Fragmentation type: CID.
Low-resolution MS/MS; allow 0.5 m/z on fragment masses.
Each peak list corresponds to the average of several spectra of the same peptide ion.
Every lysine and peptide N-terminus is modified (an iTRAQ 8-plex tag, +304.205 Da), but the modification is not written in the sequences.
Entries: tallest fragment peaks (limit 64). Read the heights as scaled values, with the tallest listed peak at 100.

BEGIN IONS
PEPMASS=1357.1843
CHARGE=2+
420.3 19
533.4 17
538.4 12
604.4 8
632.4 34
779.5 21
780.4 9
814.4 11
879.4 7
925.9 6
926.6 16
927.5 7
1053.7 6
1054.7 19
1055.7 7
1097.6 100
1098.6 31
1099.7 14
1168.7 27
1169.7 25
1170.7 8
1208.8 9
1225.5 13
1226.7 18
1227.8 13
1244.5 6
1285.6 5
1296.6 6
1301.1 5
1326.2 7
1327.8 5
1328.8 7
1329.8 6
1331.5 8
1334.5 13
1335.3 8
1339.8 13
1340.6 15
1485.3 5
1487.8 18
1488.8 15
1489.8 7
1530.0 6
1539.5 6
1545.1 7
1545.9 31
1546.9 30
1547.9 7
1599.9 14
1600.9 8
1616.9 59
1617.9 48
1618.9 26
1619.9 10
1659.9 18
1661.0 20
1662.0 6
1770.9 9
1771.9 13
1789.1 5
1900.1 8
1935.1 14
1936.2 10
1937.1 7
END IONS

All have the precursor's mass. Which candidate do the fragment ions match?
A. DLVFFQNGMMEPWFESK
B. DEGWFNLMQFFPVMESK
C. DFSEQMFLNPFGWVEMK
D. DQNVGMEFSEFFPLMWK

A; DLVFFQNGMMEPWFESK. Tally of matched b and y ions: 18 for A, 6 for B, 3 for C and 3 for D.

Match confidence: almost certain, 99%
Ions assigned: 538.4 y2 +SK | 814.4 y4 +FE | 1097.6 y6 +PW | 1226.7 y7 +E | 1545.9 y10 +GMM | 1659.9 y11 +N | 1935.1 y13 +FQ | 420.3 b1 +D | 533.4 b2 +L | 632.4 b3 +V | 779.5 b4 +F | 926.6 b5 +F | 1054.7 b6 +Q | 1168.7 b7 +N | 1487.8 b10 +GMM | 1616.9 b11 +E | 1900.1 b13 +PW | 1340.6 y8-NH3 | 1770.9 y12-NH3 | 1599.9 b11-NH3 | 604.4 a3 | 1328.8 a9 | 1208.8 b8-NH3 or y7-H2O | 1339.8 b9-NH3 or y8-H2O | 780.4 b4 13C | 927.5 b5 13C | 1055.7 b6 13C | 1098.6 y6 13C | 1169.7 b7 13C | 1227.8 y7 13C | 1546.9 y10 13C | 1600.9 b11-NH3 13C | 1617.9 b11 13C | 1661.0 y11 13C | 1936.2 y13 13C